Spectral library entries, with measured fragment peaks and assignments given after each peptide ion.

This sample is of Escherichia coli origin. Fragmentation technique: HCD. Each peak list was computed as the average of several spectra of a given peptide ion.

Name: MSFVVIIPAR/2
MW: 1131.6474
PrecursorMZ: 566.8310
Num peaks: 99
84.04 5
86.10 34 immonium L/I
87.15 1
91.05 1
101.07 1
103.05 2
104.05 8 immonium M
110.07 4
113.07 2
119.05 1
120.08 100 immonium F
124.49 2
124.50 4
124.52 2
124.53 4
124.53 2
124.54 4
124.55 5
124.55 6
124.56 5
124.57 4
124.57 7
124.58 2
124.58 5
124.59 7
124.60 6
124.61 2
129.10 2
131.08 9
136.08 29
143.12 2
146.06 3
147.11 2
159.08 12
165.10 4
173.13 8
175.12 8 y1+
177.10 4
181.10 1
183.15 4 internal-IP-CO
191.08 4 a2+
197.13 2
199.18 3
201.07 6 b2-H2O+
201.12 6
205.10 2
207.11 2 internal-SF-CO
210.12 2
211.14 2 internal-IP
215.14 6
219.08 7 b2+
219.11 9
219.15 7 internal-FV-CO
235.11 3 internal-SF
238.12 1
247.14 4 internal-FV
261.12 2
267.12 9
283.14 10
284.12 2
288.13 2
295.11 5
301.79 9
303.18 8
306.14 6
311.14 4
314.15 8
326.18 4 y3-NH3+
332.16 3
334.18 3 internal-SFV
343.21 6 y3+
348.14 13 b3-H2O+
364.13 6
366.15 6 b3+
368.16 2
382.14 5
392.68 3
432.22 8
437.22 2 a4+
449.22 1
456.29 7 y4+
465.22 2 b4+
477.22 1
482.19 1
547.25 3
569.38 18 y5+
632.37 4
644.30 2
668.44 23 y6+
703.34 5
767.33 2
767.51 9 y7+
784.36 29
853.42 1
897.44 13
914.58 3 y8+
1001.61 2 y9+
1010.53 2
1097.56 4
Confidence: confident

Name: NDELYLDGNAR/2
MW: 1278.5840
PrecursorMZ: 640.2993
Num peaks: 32
120.08 9
129.10 28
136.08 22 immonium Y
147.11 14
158.09 6 y1-NH3+
175.12 20 y1+
184.07 9
185.06 7
185.16 20
197.13 7
202.08 15 a2+
213.05 13 b2-NH3+
215.14 8 internal-EL-CO
230.08 74 b2+
243.13 6 internal-EL
245.08 14 internal-DE
249.16 7
324.08 7
341.11 7 b3-H2O+
342.09 16 b3-NH3+
358.16 6 internal-DEL
359.12 82 b3+
417.22 76 y4+
427.18 7
455.18 7 b4-NH3+
472.20 11 b4+
515.22 8 y5-NH3+
532.25 47 y5+
645.33 65 y6+
808.39 100 y7+
921.48 40 y8+
1050.52 16 y9+
Confidence: confident

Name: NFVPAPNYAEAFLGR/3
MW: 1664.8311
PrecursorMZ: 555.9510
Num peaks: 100
120.08 57 immonium F
124.50 20
124.51 20
124.52 17
124.53 26
124.54 27
124.54 37
124.55 18
124.56 39
124.57 49
124.58 27
124.58 31
124.59 22
124.59 37
124.60 20
129.10 100
130.07 9
132.10 14
136.08 47 immonium Y
141.07 10
141.10 17
147.11 7
158.09 5 y1-NH3+
159.08 8
159.09 12
167.08 5
169.06 18
169.13 15
171.11 20
175.09 8
175.12 22 y1+
185.09 5
185.13 5
186.12 60
187.07 14
197.13 18
201.12 10
204.13 6
212.10 31
214.15 10
215.14 10
217.10 6
217.13 25
227.10 5
229.12 5
232.14 7 y2+
234.12 51 a2+
242.15 10
243.13 9
245.13 9
256.14 13
260.20 14
262.12 31 b2+
270.11 10
278.11 14
284.14 15
284.16 9
285.19 7
294.14 5
296.12 23
298.10 20
300.16 32
301.78 55
302.15 10
302.17 15
306.16 41
312.16 39
315.13 7
317.22 28
323.13 5
325.19 5
326.19 7
330.17 82
345.22 10 y3+
361.19 32 b3+
375.17 9 internal-PNY
380.19 13 internal-PAPN
385.26 8
413.24 8
415.20 10
416.29 15
452.18 10
483.22 7
492.29 20 y4+
529.37 6
538.26 11
563.33 29 y5+
568.25 6
585.34 33
682.30 26
692.37 38 y6+
698.42 33
763.41 27 y7+
811.50 18
868.38 40
926.47 12 y8+
965.43 7
997.57 20
1040.51 7 y9+
1137.57 9 y10+
Confidence: confident

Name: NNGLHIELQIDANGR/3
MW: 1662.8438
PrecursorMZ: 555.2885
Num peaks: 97
120.08 6
129.07 3
129.10 12
130.09 2
131.12 2
136.08 4
138.05 4
141.10 2
142.06 2
142.12 4
143.12 4
147.11 4
155.08 1
158.09 2 y1-NH3+
159.08 2
167.04 2
169.06 2
169.13 2
175.12 6 y1+
183.11 2
184.07 6
185.17 2
186.09 3
186.12 2
187.07 1
187.14 100
195.04 3
197.13 7
201.12 2
204.13 5
212.07 5 b2-NH3+
215.12 2 y2-NH3+
215.14 19
219.08 2
221.13 9
223.16 2
225.12 2
229.09 5 b2+
229.12 3
231.11 1
232.14 3 y2+
234.14 2
235.14 2
249.12 3
259.09 2
275.17 9
277.12 2
286.11 2 b3+
290.16 2
298.18 2
308.17 5 internal-GLH
312.13 2
316.19 2
329.16 2 y3-NH3+
346.18 6 y3+
372.18 1
378.20 2 y7-H2O++
380.19 2 internal-HIE
388.25 4
400.20 2 y4-NH3+
406.16 2
417.22 32 y4+
421.26 2 internal-GLHI
489.20 1
502.21 1
507.21 4
515.22 2 y5-NH3+
517.30 4
519.23 3 b5-NH3+
532.25 45 y5+
536.26 5 b5+
550.30 3
620.30 3
621.33 2
628.32 2
632.31 3 b6-NH3+
645.33 27 y6+
649.34 4 b6+
663.38 3
744.33 4
756.36 5 y7-NH3+
761.36 6 b7-NH3+
773.39 5 y7+
778.38 9 b7+
791.44 2
792.43 2
793.41 7
863.48 2 a8+
874.44 4 b8-NH3+
876.44 2
886.47 3 y8+
891.47 9 b8+
894.46 26
1002.50 3 b9-NH3+
1015.52 3 y9+
1019.52 6 b9+
1128.60 3 y10+
Confidence: confident